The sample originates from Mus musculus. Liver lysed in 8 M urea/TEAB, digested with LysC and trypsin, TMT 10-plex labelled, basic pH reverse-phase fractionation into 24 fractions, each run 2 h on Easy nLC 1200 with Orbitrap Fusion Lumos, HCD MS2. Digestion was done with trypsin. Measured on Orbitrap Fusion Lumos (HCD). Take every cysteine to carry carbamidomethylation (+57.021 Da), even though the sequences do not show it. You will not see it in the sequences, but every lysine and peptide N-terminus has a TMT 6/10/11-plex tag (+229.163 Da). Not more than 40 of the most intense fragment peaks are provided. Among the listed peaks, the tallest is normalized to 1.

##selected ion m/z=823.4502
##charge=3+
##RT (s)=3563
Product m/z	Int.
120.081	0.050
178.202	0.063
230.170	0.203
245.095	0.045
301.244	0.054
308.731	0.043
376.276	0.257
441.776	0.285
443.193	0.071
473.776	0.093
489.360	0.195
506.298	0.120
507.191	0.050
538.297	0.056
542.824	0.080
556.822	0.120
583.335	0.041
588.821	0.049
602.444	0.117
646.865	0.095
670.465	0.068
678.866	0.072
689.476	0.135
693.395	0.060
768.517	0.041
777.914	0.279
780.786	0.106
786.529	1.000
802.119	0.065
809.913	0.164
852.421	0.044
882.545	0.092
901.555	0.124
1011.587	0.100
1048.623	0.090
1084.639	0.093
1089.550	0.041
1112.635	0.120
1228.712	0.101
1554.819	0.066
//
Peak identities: 376.276 [y1]; 489.360 [y2]; 602.444 [y3]; 689.476 [y4]; 786.529 [y5]; 901.555 [y6]; 1048.623 [y7]; 646.865 [y9 2+]; 473.776 [b4 2+]; 538.297 [b5 2+]; 588.821 [b6 2+]; 768.517 [y5-H2O]; 1228.712 [y9-CH4SO]; 670.465 [b2-CH4SO]; 882.545 [b4-CH4SO]; 1011.587 [b5-CH4SO]; 1112.635 [b6-CH4SO]; 802.119 [prec-CH4SO 3+]; 245.095 [internal PM[Oxidation]]; 507.191 [internal PM[Oxidation]FD]; 120.081 [Imm-F]; 230.170 [intact tag]
Proposed peptides:
* M[Oxidation]KPDETPM[Oxidation]FDPSLLK, probability 99%
Mods: oxidation on M1 and oxidation on M8; Share of listed intensity explained: 64%; Bond coverage: 10 of 14; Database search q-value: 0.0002; Precursor neutral mass: 2467.329 Da